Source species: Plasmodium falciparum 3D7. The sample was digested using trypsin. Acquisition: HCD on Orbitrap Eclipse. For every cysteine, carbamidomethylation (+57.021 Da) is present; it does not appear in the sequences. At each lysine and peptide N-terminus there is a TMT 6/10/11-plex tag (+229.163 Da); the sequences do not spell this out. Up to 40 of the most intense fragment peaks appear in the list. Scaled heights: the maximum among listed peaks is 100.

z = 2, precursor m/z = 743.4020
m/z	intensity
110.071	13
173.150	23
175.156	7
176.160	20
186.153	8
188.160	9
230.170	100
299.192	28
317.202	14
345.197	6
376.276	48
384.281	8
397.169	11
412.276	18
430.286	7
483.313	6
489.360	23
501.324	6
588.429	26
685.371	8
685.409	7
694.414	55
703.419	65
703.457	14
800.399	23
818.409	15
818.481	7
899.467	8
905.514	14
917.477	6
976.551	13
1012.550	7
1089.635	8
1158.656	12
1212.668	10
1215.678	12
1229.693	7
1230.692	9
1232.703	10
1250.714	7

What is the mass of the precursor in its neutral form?
That works out to 1484.789 Da: (m/z − 1.00728) × 2.

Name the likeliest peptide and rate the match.
S(ph)LASDDVLK
ID confidence: firm, 99%
Also possible: -

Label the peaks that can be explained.
230.170 = whole tag | 376.276 = y1 | 397.169 = b1 | 412.276 = b2-H3PO4 | 483.313 = b3-H3PO4 | 489.360 = y2 | 588.429 = y3 | 685.371 = b5-H3PO4 | 694.414 = precursor-H3PO4++ | 703.457 = y4 | 800.399 = b6-H3PO4 | 818.481 = y5 | 899.467 = b7-H3PO4 | 905.514 = y6 | 976.551 = y7 | 1012.550 = b8-H3PO4 | 1089.635 = y8

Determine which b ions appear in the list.
b1.

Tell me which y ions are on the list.
y1, y2, y3, y4, y5, y6, y7 and y8.

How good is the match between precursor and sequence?
Since the calculated m/z is 743.4019, the error works out to +0.1 ppm.

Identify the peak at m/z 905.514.
It is y6 at m/z 905.514: the last 6 residues (SDDVLK), charge 1+.